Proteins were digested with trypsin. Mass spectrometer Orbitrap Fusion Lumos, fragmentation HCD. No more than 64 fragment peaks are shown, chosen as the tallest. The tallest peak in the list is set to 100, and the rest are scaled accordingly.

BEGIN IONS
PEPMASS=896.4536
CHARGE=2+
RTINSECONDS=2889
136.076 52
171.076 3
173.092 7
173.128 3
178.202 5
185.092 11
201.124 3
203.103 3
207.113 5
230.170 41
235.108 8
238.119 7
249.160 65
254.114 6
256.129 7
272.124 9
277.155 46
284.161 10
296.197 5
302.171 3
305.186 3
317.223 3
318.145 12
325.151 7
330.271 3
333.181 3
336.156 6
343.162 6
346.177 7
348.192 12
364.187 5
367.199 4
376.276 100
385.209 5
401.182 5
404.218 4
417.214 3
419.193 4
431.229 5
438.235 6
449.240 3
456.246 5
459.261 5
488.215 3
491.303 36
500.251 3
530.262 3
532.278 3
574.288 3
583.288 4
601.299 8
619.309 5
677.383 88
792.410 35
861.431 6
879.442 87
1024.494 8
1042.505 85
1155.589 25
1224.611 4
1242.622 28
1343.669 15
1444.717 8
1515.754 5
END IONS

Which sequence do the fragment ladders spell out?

Precursor: m/z 896.4536; charge: 2+; neutral mass: 1790.893 Da.

Stepping through the y ions from the C-terminus, beginning from water plus a proton (19.018):
y1 376.276: +357.258 = K(+229.16)
y2 491.303: +115.027 = D
y3 677.383: +186.080 = W
y4 792.410: +115.027 = D
y5 879.442: +87.032 = S
y6 1042.505: +163.063 = Y
y7 1155.589: +113.084 = L/I
y8 1242.622: +87.033 = S
y9 1343.669: +101.047 = T
y10 1444.717: +101.048 = T
y11 1515.754: +71.037 = A
Taking the last y ion from MH+ leaves 276.15 = a gap that may be L/I + Y (this step gives no order)

Take a proton (1.007) as the start and read the b series from the N-terminus:
b2 277.155: +276.148 = a gap that may be L/I + Y (this step gives no order)
b3 348.192: +71.037 = A
b4 449.240: +101.048 = T

These steps get as far as [276.148]ATTSLYSDWDK[TMT6plex], leaving the gaps open. I and L are not distinguished.

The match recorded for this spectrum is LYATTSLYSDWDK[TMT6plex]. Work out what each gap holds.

276.148 = LY (calculated 276.147)
Total: 1790.893 Da calculated, 1790.893 Da from the precursor.

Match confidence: 99%
Marked peaks: imm(Y) 136.076, internal AT 173.092, internal SL-CO 173.128, internal TT-H2O 185.092, internal SL 201.124, internal TT 203.103, internal YA-CO 207.113, whole tag 230.170, internal YA 235.108, a2+ 249.160, b2+ 277.155, internal TSL-H2O 284.161, internal TSL 302.171, internal YAT-H2O 318.145, internal YAT 336.156, internal SLY-H2O 346.177, b3+ 348.192, internal SLY 364.187, y1+ 376.276, b4-H2O+ 431.229, b4+ 449.240, y2+ 491.303, b5-H2O+ 532.278, b6-H2O+ 619.309, y3+ 677.383, y4+ 792.410, y5-H2O+ 861.431, y5+ 879.442, y6-H2O+ 1024.494, y6+ 1042.505, y7+ 1155.589, y8-H2O+ 1224.611, y8+ 1242.622, y9+ 1343.669, y10+ 1444.717, y11+ 1515.754